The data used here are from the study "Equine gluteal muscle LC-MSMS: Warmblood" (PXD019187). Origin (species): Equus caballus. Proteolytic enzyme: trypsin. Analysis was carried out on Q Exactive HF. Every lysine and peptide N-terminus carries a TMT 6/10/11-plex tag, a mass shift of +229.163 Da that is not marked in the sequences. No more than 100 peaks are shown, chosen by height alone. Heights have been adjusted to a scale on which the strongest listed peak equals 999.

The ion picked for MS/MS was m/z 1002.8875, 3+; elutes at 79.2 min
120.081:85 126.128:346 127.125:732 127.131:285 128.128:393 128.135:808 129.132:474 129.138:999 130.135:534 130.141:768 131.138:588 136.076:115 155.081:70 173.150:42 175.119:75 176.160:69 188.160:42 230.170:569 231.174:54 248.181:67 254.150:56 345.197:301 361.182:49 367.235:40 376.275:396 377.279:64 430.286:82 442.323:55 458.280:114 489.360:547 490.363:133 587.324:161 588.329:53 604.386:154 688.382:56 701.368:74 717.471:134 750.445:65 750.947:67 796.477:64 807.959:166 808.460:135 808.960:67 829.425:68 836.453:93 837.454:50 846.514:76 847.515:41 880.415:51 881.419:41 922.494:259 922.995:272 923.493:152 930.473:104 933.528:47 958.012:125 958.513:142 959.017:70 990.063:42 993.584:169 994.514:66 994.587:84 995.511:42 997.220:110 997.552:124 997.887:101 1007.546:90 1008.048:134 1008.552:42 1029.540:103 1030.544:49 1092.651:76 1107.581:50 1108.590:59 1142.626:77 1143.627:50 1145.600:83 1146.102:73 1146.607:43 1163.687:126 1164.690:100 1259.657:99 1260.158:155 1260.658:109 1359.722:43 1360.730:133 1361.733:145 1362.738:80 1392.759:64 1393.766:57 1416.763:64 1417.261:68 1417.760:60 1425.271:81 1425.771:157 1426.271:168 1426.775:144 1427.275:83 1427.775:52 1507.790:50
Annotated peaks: 376.28 -> y1 | 489.36 -> y2 | 604.39 -> y3 | 717.47 -> y4 | 846.51 -> y5 | 993.58 -> y6 | 1092.65 -> y7 | 1163.69 -> y8 | 1392.76 -> y10 | 1507.79 -> y11 | 345.20 -> b1 | 458.28 -> b2 | 587.32 -> b3 | 701.37 -> b4 | 829.43 -> b5 | 930.47 -> b6 | 1029.54 -> b7 | 1142.63 -> b8 | 750.45 -> b9²⁺ | 807.96 -> b10²⁺ | 922.49 -> b12²⁺ | 958.01 -> b13²⁺ | 1007.55 -> b14²⁺ | 1145.60 -> b16²⁺ | 1259.66 -> b18²⁺ | 430.29 -> a2 | 997.22 -> p-NH3³⁺ | 120.08 -> F immonium | 230.17 -> intact tag | 126.13 -> reporter ion | 127.13 -> reporter ion | 127.13 -> reporter ion | 128.13 -> reporter ion | 128.14 -> reporter ion | 129.13 -> reporter ion | 129.14 -> reporter ion | 130.14 -> reporter ion | 130.14 -> reporter ion | 131.14 -> reporter ion | 231.17 -> intact tag+i | 377.28 -> y1+i | 490.36 -> y2+i | 588.33 -> b3+i | 750.95 -> b9²⁺+i | 808.46 -> b10²⁺+i | 808.96 -> b10²⁺+2i | 847.52 -> y5+i | 923.00 -> b12²⁺+i | 923.49 -> b12²⁺+2i | 958.51 -> b13²⁺+i | 959.02 -> b13²⁺+2i | 994.59 -> y6+i | 997.55 -> p-NH3³⁺+i | 997.89 -> p-NH3³⁺+2i | 1008.05 -> b14²⁺+i | 1008.55 -> b14²⁺+2i | 1030.54 -> b7+i | 1143.63 -> b8+i | 1146.10 -> b16²⁺+i | 1146.61 -> b16²⁺+2i | 1164.69 -> y8+i | 1260.16 -> b18²⁺+i | 1260.66 -> b18²⁺+2i | 1393.77 -> y10+i
Putative peptide: DIENQTVLKDNDAVFEIDIK (very high, 99%)
PTMs: only the fixed ones
Formula: C125[13C]12H223N28[15N]3O43
Calculated monoisotopic mass: 3005.6530 Da
Precursor mass error: -4.1 ppm
Intensity explained: 83%
Cleavages seen: 18 of 19
Protein: Titin (TTN, A0A5F5PKC5)
Residues: 8520-8539
Measured neutral mass: 3005.641 Da
Order taken from the database: N11-D12